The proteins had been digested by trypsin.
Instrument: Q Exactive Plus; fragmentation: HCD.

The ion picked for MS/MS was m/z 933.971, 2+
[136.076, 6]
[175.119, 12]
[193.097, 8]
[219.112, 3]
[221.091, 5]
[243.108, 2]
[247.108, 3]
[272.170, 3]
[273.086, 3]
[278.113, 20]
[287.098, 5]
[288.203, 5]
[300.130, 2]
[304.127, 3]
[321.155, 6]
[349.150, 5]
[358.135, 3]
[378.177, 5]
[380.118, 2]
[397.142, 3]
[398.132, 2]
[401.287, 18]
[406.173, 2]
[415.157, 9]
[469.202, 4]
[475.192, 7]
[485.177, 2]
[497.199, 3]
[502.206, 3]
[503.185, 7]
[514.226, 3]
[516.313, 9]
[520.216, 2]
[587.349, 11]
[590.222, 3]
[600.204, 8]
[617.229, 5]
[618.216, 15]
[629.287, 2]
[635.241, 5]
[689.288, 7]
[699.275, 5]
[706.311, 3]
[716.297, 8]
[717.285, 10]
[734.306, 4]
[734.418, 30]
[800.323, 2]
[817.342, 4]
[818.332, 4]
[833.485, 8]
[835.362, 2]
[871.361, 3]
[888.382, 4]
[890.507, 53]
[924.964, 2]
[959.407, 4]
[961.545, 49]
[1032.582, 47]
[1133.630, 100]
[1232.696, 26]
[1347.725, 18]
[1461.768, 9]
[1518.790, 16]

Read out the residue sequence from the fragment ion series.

The precursor, m/z 933.971 with charge state 2+, has neutral mass 1865.927 Da.

Take water plus a proton (19.018) as the start and read the y series from the C-terminus:
y1 175.119: +156.101 = R
y2 288.203: +113.084 = L/I
y3 401.287: +113.084 = L/I
y4 516.313: +115.026 = D
y5 587.349: +71.036 = A
y6 734.418: +147.069 = F
y7 833.485: +99.067 = V
y8 890.507: +57.022 = G
y9 961.545: +71.038 = A
y10 1032.582: +71.037 = A
y11 1133.630: +101.048 = T
y12 1232.696: +99.066 = V
y13 1347.725: +115.029 = D
y14 1461.768: +114.043 = N
y15 1518.790: +57.022 = G
Taking the last y ion from MH+ leaves 348.14 = a gap of unknown composition

Reading from the N-terminal end, the b series starts at a proton (1.007):
b2 221.091: +220.084 = tentatively G + Y, order unknown
b3 278.113: +57.022 = G
b4 349.150: +71.037 = A
b5 406.173: +57.023 = G
b6 520.216: +114.043 = N
b7 635.241: +115.025 = D
b8 734.306: +99.065 = V
b9 835.362: +101.056 = T

So far the sequence reads {220.084}GAGNDVTAAGVFADLLR, with masses in place of the unread parts. Read L as L or I.

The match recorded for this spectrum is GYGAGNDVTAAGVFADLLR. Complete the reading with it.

GY weighs 220.085, for the gap of 220.084.
The peptide's calculated mass is 1865.927 Da.

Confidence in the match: 0.99
Labelled peaks: y1 at 175.12, y2 at 288.20, y3 at 401.29, y4 at 516.31, y5 at 587.35, y6 at 734.42, y7 at 833.49, y8 at 890.51, y9 at 961.55, y10 at 1032.58, y11 at 1133.63, y12 at 1232.70, y13 at 1347.73, y14 at 1461.77, y15 at 1518.79, b2 at 221.09, b3 at 278.11, b4 at 349.15, b5 at 406.17, b6 at 520.22, b7 at 635.24, b8 at 734.31, b9 at 835.36, b6-H2O at 502.21, b6-NH3 at 503.19, b7-H2O at 617.23, b7-NH3 at 618.22, b8-H2O at 716.30, b8-NH3 at 717.29, b9-H2O at 817.34, b9-NH3 at 818.33, b10-H2O at 888.38, a2 at 193.10, a4 at 321.16, a5 at 378.18, a8 at 706.31, precursor-H2O 2+ at 924.96, FA internal at 219.11, AGN internal at 243.11, GND internal at 287.10, GAGN internal at 300.13, AGND internal at 358.14, Imm-Y at 136.08